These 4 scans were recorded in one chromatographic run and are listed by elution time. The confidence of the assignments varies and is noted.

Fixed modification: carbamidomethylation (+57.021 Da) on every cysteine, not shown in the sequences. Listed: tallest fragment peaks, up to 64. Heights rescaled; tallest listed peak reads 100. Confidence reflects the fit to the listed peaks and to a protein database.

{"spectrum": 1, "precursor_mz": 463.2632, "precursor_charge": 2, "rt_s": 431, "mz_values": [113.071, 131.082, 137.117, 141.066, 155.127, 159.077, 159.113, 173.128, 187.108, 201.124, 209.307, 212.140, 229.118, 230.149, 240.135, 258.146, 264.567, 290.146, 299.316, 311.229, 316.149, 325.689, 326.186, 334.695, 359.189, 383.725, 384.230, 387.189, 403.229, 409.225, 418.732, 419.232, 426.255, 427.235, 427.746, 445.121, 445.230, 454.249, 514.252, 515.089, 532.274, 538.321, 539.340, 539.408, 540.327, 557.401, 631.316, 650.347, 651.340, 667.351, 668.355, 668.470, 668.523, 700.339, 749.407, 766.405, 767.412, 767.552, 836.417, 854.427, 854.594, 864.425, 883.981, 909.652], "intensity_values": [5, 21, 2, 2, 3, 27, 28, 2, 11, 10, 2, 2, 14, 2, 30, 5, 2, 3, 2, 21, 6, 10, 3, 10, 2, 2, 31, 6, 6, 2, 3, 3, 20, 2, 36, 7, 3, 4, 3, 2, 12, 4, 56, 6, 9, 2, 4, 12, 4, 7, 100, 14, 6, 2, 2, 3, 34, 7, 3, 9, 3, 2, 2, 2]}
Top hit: GTVQGGGLTK[+8.0142], moderate
Measured neutral mass: 924.512 Da
Annotated peaks:
| m/z | ion |
|---|---|
| 155.13 | y1+ +K[+8.0142] |
| 540.33 | y6+ |
| 334.70 | y7++ +Q |
| 384.23 | y8++ +V |
| 159.08 | b2+ +GT |
| 258.15 | b3+ +V |
| 137.12 | y1-H2O+ |
| 325.69 | y7-H2O++ |
| 141.07 | b2-H2O+ |
| 240.14 | b3-H2O+ |
| 131.08 | a2+ |
| 230.15 | a3+ |
| 326.19 | y7-H2O++ M+1 |

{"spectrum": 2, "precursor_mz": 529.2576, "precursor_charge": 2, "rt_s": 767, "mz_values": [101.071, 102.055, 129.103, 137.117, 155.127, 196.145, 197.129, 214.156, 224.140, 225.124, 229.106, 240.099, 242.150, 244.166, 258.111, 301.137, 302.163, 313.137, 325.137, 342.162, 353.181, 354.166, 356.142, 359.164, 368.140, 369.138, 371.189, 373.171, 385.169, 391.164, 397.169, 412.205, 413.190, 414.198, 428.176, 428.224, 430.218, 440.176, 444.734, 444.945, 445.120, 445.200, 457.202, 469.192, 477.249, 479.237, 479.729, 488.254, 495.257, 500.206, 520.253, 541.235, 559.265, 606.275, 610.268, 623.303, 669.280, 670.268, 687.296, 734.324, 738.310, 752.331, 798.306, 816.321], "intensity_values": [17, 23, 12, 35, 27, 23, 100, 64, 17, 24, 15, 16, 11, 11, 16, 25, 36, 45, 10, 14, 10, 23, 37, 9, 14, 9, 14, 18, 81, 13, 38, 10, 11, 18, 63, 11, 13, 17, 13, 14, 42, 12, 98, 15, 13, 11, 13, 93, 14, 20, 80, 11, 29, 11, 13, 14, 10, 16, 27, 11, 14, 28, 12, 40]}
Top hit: QLEQEQM[+15.9949]K[+8.0142], very strong
Protein's organism: Escherichia coli | Measured neutral mass: 1056.501 Da | Stretches of unproven order: Q1-L2
Annotated peaks:
| m/z | ion |
|---|---|
| 155.13 | y1+ +K[+8.0142] |
| 302.16 | y2+ +M[+15.9949] |
| 430.22 | y3+ +Q |
| 559.27 | y4+ +E |
| 242.15 | b2+ +QL |
| 371.19 | b3+ +E |
| 137.12 | y1-H2O+ |
| 412.21 | y3-H2O+ |
| 413.19 | y3-NH3+ |
| 224.14 | b2-H2O+ |
| 225.12 | b2-NH3+ |
| 353.18 | b3-H2O+ |
| 354.17 | b3-NH3+ |
| 101.07 | a1+ |
| 214.16 | a2+ |
| 520.25 | precursor-H2O++ |
| 102.06 | immonium E |

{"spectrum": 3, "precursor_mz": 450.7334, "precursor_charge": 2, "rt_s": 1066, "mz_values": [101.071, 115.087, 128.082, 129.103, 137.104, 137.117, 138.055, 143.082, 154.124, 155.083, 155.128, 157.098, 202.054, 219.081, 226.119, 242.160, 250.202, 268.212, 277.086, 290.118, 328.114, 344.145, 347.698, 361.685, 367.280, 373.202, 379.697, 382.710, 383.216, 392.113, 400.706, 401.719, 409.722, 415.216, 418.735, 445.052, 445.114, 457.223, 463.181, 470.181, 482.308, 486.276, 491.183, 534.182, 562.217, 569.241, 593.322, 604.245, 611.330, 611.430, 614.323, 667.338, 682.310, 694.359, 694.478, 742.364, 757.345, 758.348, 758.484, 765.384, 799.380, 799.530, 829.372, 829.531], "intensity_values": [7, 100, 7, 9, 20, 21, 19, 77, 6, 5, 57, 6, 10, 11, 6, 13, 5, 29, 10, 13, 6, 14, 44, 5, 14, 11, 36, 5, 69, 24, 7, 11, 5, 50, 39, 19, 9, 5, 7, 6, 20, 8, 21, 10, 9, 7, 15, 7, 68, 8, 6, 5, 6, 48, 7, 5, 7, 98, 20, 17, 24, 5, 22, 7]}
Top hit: AAM[+15.9949]EDVLK[+8.0142], very strong
Protein's organism: Escherichia coli | Measured neutral mass: 899.452 Da | Stretches of unproven order: none
Annotated peaks:
| m/z | ion |
|---|---|
| 155.13 | y1+ +K[+8.0142] |
| 268.21 | y2+ +L |
| 367.28 | y3+ +V |
| 482.31 | y4+ +D |
| 379.70 | y6++ +M[+15.9949]E |
| 415.22 | y7++ +A |
| 143.08 | b2+ +AA |
| 290.12 | b3+ +M[+15.9949] |
| 137.12 | y1-H2O+ |
| 250.20 | y2-H2O+ |
| 347.70 | y6-CH4SO++ |
| 383.22 | y7-CH4SO++ |
| 226.12 | b3-CH4SO+ |
| 115.09 | a2+ |
| 418.74 | precursor-CH4SO++ |
| 344.15 | int EDV |
| 392.11 | int M[+15.9949]ED |
| 491.18 | int M[+15.9949]EDV |

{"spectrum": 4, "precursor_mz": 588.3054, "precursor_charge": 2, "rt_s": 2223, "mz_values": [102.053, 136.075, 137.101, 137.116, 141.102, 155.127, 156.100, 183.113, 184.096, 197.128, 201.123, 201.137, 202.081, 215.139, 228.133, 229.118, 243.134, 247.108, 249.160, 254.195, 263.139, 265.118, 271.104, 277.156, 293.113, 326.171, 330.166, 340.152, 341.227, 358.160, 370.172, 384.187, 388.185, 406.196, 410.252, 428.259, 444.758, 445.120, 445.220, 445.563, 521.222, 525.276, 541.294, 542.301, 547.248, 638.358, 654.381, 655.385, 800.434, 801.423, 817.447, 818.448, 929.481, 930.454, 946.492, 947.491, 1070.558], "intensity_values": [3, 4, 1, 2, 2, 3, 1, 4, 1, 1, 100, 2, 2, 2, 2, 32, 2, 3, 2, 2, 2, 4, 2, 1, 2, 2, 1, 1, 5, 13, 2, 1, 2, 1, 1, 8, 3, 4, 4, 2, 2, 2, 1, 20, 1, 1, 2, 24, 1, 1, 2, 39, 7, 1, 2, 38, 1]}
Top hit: DLEYLNSSVK[+8.0142], very strong
Protein's organism: Escherichia coli | Measured neutral mass: 1174.596 Da | Stretches of unproven order: D1-L2
Annotated peaks:
| m/z | ion |
|---|---|
| 155.13 | y1+ +K[+8.0142] |
| 254.20 | y2+ +V |
| 341.23 | y3+ +S |
| 428.26 | y4+ +S |
| 542.30 | y5+ +N |
| 655.39 | y6+ +L |
| 818.45 | y7+ +Y |
| 947.49 | y8+ +E |
| 229.12 | b2+ +DL |
| 358.16 | b3+ +E |
| 521.22 | b4+ +Y |
| 137.12 | y1-H2O+ |
| 410.25 | y4-H2O+ |
| 525.28 | y5-NH3+ |
| 263.14 | y5-NH3++ |
| 638.36 | y6-NH3+ |
| 800.43 | y7-H2O+ |
| 801.42 | y7-NH3+ |
| 929.48 | y8-H2O+ |
| 340.15 | b3-H2O+ |
| 201.12 | a2+ |
| 330.17 | a3+ |
| 202.08 | int NS |
| 215.14 | int LE-CO |
| 228.13 | int LN |
| 243.13 | int LE |
| 249.16 | int YL-CO |
| 265.12 | int EY-CO |
| 277.16 | int YL |
| 293.11 | int EY |
| 388.19 | int NSSV |
| 406.20 | int LEY |
| 102.05 | immonium E |
| 136.08 | immonium Y |

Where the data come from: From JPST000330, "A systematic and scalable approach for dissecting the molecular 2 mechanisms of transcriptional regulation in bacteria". Sampled organism(s): Escherichia coli. The study combines massively parallel reporter assays, DNA affinity chromatography with SILAC mass spectrometry, and information-theoretic modelling to dissect bacterial promoters in Escherichia coli. Promoter DNA regions, such as those of dgoR and purT, are used as baits to identify the transcription factors that bind them, with scrambled DNA as a control. Protease used: trypsin. Precursors were fragmented using HCD; instrument: LTQ Orbitrap Elite.